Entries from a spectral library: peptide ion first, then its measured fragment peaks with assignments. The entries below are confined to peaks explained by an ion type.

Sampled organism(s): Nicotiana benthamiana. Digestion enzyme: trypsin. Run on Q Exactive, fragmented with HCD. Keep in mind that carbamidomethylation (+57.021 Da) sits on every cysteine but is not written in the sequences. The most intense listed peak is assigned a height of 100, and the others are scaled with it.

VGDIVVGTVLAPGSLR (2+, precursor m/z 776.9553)
• 1069.637 — 90 (y11)
• 970.567 — 100 (y10)
• 913.555 — 21 (y9)
• 812.504 — 17 (y8)
• 723.406 — 7 (b8-H2O)
• 713.430 — 43 (y7)
• 600.347 — 21 (y6)
• 529.310 — 30 (y5)
• 484.278 — 35 (b5)
• 456.282 — 20 (a5)
• 385.208 — 45 (b4)
• 357.213 — 34 (a4)
• 286.140 — 11 (internal-GDI)
• 272.124 — 40 (b3)
• 175.119 — 23 (y1)
Confidence: high

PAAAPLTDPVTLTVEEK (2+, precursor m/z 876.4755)
• 1654.911 — 2 (y16)
• 1583.863 — 7 (y15)
• 1512.823 — 8 (y14)
• 1441.774 — 90 (y13)
• 1423.762 — 5 (y13-H2O)
• 1344.710 — 10 (y12)
• 1231.636 — 22 (y11)
• 1130.593 — 20 (y10)
• 1015.562 — 50 (y9)
• 819.452 — 11 (y7)
• 756.912 — 3 (y14++)
• 737.382 — 8 (b8)
• 721.394 — 15 (y13++)
• 719.385 — 3 (b8-H2O)
• 718.400 — 6 (y6)
• 712.897 — 3 (y13-H2O++ iso1)
• 712.395 — 2 (y13-H2O++)
• 622.359 — 3 (b7)
• 605.312 — 10 (y5)
• 521.309 — 6 (b6)
• 508.282 — 4 (y9++)
• 504.264 — 4 (y4)
• 493.314 — 3 (a6)
• 427.218 — 16 (internal-PLTD)
• 408.225 — 6 (b5)
• 405.202 — 4 (y3)
• 387.186 — 4 (y3-H2O)
• 311.171 — 69 (b4)
• 298.174 — 4 (internal-PVT)
• 283.176 — 32 (a4)
• 276.155 — 2 (y2)
• 258.145 — 4 (y2-H2O)
• 240.134 — 100 (b3)
• 217.081 — 2 (internal-TD)
• 215.138 — 2 (internal-LT)
• 214.118 — 2 (internal-AAA)
• 212.139 — 3 (a3)
• 211.144 — 7 (internal-PL)
• 201.123 — 2 (internal-VT)
• 183.149 — 9 (internal-PL-CO)
• 169.097 — 37 (b2)
Confidence: high

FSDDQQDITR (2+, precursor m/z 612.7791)
• 1077.480 — 64 (y9)
• 1059.474 — 11 (y9-H2O)
• 990.449 — 100 (y8)
• 973.426 — 12 (y8-NH3)
• 875.418 — 52 (y7)
• 760.391 — 40 (y6)
• 743.371 — 26 (y6-NH3)
• 632.337 — 40 (y5)
• 504.279 — 39 (y4)
• 389.253 — 31 (y3)
• 350.135 — 10 (b3)
• 332.124 — 9 (b3-H2O)
• 276.167 — 41 (y2)
• 235.108 — 28 (b2)
• 207.113 — 71 (a2)
• 175.119 — 34 (y1)
• 158.091 — 6 (y1-NH3)
Confidence: high